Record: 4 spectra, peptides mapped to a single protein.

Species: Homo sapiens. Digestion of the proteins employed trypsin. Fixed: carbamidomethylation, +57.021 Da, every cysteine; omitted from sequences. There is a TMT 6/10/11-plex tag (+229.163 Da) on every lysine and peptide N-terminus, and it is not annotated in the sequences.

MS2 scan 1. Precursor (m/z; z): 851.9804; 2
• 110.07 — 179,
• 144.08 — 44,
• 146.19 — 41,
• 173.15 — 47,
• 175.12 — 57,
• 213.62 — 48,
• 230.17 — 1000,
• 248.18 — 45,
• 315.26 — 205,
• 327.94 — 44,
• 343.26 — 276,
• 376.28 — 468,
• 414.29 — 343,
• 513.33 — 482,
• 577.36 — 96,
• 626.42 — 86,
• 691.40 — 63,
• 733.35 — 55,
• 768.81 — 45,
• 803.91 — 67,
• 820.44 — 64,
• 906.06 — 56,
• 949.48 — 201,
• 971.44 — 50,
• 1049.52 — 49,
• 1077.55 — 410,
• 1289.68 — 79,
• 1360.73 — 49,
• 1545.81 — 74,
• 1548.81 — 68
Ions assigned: 230.17 = whole tag; 513.33 = y2; 376.28 = y1; 1077.55 = b7; 414.29 = b2; 343.26 = b1; 315.26 = a1; 949.48 = b6; 110.07 = imm(H); 577.36 = b3; 626.42 = y3; 1289.68 = y8; 820.44 = b5; 691.40 = b4
Candidate sequences:
- LAYNEEQIHK (confidence 0.99)

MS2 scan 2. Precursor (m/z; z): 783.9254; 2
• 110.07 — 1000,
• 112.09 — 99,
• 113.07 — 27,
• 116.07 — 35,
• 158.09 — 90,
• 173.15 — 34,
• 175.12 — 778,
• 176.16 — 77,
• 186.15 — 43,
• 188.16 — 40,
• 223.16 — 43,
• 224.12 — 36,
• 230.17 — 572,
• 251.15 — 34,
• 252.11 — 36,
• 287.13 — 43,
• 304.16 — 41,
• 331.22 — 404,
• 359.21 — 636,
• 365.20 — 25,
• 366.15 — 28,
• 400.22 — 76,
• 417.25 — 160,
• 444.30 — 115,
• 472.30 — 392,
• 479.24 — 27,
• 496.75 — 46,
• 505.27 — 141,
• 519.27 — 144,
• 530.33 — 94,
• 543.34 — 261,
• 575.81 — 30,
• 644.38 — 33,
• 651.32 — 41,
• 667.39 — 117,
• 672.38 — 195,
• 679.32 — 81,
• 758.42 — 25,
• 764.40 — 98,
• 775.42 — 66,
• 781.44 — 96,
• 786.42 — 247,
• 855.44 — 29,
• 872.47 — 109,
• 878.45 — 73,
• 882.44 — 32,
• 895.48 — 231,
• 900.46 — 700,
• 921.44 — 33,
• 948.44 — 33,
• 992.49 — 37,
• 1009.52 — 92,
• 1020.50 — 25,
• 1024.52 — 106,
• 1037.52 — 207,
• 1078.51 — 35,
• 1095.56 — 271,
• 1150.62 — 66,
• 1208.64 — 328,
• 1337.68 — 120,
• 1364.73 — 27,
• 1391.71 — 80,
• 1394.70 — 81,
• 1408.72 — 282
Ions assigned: 110.07 = imm(H); 175.12 = y1; 900.46 = b6; 359.21 = b1; 230.17 = whole tag; 331.22 = a1; 472.30 = b2; 1208.64 = y10; 1095.56 = y9; 543.34 = b3; 786.42 = b5; 895.48 = y7; 1037.52 = b7; 672.38 = b4; 417.25 = y3; 519.27 = b7 2+; 667.39 = y5; 444.30 = a2; 872.47 = a6; 1024.52 = y8; 112.09 = imm(R-NH3); 764.40 = y6-NH3; 781.44 = y6; 530.33 = y4; 1009.52 = a7; 158.09 = y1-NH3; 400.22 = y3-NH3; 878.45 = y7-NH3; 775.42 = parent-NH3 2+; 1150.62 = b8; 223.16 = int. HI-CO; 287.13 = y2-NH3; 304.16 = y2; 224.12 = int. NH-CO; 252.11 = int. NH; 1078.51 = y9-NH3; 251.15 = int. HI; 575.81 = b8 2+; 366.15 = int. NNH; 1020.50 = b7-NH3; 365.20 = int. NHI; 758.42 = a5
Candidate sequences:
- ELAENNHILER (confidence 0.99)

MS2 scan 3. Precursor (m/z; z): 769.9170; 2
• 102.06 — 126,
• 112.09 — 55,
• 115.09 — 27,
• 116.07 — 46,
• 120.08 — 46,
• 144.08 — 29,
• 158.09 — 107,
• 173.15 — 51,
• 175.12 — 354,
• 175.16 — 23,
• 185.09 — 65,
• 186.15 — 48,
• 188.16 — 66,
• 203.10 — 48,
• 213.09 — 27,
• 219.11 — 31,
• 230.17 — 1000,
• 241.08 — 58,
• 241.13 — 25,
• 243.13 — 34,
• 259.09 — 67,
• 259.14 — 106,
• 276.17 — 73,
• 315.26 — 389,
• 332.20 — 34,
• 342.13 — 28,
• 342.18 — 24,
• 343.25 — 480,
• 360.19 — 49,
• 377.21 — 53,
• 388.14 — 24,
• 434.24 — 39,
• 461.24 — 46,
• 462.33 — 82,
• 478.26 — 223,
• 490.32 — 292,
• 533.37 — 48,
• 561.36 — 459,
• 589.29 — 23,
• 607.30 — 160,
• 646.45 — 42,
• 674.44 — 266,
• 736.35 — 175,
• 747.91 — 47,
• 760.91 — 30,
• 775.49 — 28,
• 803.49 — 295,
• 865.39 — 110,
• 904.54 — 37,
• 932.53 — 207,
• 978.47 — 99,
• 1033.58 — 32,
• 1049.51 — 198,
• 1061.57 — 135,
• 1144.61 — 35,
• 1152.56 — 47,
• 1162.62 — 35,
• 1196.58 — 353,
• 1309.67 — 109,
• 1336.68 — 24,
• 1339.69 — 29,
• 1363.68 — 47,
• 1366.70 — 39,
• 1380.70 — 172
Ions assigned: 230.17 = whole tag; 343.25 = b1; 561.36 = b3; 315.26 = a1; 175.12 = y1; 1196.58 = y10; 803.49 = b5; 490.32 = b2; 674.44 = b4; 478.26 = y4; 932.53 = b6; 1049.51 = y9; 736.35 = y6; 607.30 = y5; 1061.57 = b7; 102.06 = imm(E); 865.39 = y7; 158.09 = y1-NH3; 259.14 = y2-NH3; 978.47 = y8; 462.33 = a2; 276.17 = y2; 259.09 = int. EE; 185.09 = int. TT-H2O; 241.08 = int. EE-H2O; 112.09 = imm(R-NH3); 377.21 = y3; 360.19 = y3-NH3; 203.10 = int. TT; 533.37 = a3; 120.08 = imm(F); 461.24 = y4-NH3; 646.45 = a4; 1144.61 = b8-H2O; 1162.62 = b8; 332.20 = int. FAI; 243.13 = int. IE; 1033.58 = a7; 219.11 = int. FA; 760.91 = parent-H2O 2+; 775.49 = a5; 388.14 = int. EEE; 589.29 = y5-H2O
Candidate sequences:
- LFAIEEETTTR (confidence 0.99)

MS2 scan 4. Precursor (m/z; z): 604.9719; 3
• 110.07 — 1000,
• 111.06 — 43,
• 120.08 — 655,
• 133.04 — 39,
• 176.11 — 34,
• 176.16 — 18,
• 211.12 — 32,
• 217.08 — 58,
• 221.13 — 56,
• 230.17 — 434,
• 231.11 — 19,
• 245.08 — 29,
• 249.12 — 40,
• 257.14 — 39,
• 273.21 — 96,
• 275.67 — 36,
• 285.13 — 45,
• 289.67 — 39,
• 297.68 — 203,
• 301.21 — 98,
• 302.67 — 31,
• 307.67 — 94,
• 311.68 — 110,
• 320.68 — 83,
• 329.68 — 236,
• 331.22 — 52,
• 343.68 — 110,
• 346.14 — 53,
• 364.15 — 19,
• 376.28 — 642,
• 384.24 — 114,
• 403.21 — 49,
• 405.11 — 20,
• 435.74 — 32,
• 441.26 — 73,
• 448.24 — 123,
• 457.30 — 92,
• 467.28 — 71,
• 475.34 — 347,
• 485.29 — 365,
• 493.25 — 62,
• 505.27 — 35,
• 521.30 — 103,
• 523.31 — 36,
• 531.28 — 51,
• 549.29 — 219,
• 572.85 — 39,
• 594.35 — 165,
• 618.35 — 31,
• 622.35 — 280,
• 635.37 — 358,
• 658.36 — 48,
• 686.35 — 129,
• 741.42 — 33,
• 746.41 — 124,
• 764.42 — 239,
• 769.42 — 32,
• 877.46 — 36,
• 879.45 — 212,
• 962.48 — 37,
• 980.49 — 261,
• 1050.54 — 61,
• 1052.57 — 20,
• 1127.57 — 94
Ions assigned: 110.07 = imm(H); 120.08 = imm(F); 376.28 = y1; 230.17 = whole tag; 485.29 = b3-CH4SO; 635.37 = y3; 475.34 = y2; 622.35 = b4-CH4SO; 980.49 = y6; 764.42 = y4; 549.29 = b3; 879.45 = y5; 686.35 = b4; 746.41 = y4-H2O; 448.24 = b2; 384.24 = b2-CH4SO; 343.68 = b4 2+; 521.30 = a3; 301.21 = b1; 273.21 = a1; 1127.57 = y7; 217.08 = int. TD; 221.13 = int. FT-CO; 531.28 = b3-H2O; 658.36 = a4; 285.13 = int. HF; 249.12 = int. FT; 257.14 = int. HF-CO; 133.04 = imm(C(cam)); 962.48 = y6-H2O; 769.42 = b5-CH4SO; 618.35 = y3-NH3; 245.08 = int. DE; 405.11 = int. DEC; 364.15 = int. FTD; 231.11 = int. FT-H2O
Candidate sequences:
- AM(+15.99)THFTDECVK (confidence 0.99)

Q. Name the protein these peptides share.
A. Serine/threonine-protein kinase TBK1 (TBK1, Q9UHD2).

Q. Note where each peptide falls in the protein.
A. LFAIEEETTTR (70-80), LAYNEEQIHK (575-584), AMTHFTDECVK (597-607), ELAENNHILER (703-713).

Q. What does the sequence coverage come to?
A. Of the 729 residues in the protein, the peptides cover 43, or 6%.